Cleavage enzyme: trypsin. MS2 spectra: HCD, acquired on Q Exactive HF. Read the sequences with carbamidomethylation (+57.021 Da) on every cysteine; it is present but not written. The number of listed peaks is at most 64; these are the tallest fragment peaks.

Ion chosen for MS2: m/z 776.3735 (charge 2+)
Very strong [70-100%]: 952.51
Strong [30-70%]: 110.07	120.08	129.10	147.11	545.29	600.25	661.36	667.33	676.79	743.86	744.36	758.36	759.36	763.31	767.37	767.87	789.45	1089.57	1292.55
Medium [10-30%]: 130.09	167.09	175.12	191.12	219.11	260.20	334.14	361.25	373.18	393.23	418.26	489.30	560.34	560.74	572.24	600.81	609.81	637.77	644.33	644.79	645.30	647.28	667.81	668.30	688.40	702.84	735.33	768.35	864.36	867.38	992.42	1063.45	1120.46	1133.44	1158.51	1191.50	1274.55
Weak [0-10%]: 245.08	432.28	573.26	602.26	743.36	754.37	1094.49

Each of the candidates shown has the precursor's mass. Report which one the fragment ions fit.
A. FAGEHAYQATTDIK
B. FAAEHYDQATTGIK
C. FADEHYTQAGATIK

The answer is C. Per candidate, the matched b and y ions number 6 for A, 7 for B and 25 for C.

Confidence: firm
Peak identities: 952.51 (y_9), 789.45 (y_8), 147.11 (y_1), 767.37 (parent-18^2+), 129.10 (y_1-18), 767.87 (parent-17^2+), 545.29 (y_10^2+), 667.33 (y_12^2+), 600.25 (b_5), 1089.57 (y_10), 763.31 (b_6), 120.08 (imm(F)), 110.07 (imm(H)), 1292.55 (b_12), 1274.55 (b_12-18), 260.20 (y_2), 609.81 (y_11^2+), 130.09 (y_1-17), 702.84 (y_13^2+), 992.42 (b_8), 572.24 (a_5), 864.36 (b_7), 1063.45 (b_9), 560.34 (y_6), 334.14 (b_3), 637.77 (b_12-18^2+), 1191.50 (b_11), 489.30 (y_5), 560.74 (b_10^2+), 1120.46 (b_10), 191.12 (a_2), 688.40 (y_7), 600.81 (y_11-18^2+), 361.25 (y_3), 219.11 (b_2), 432.28 (y_4), 245.08 (int(DE))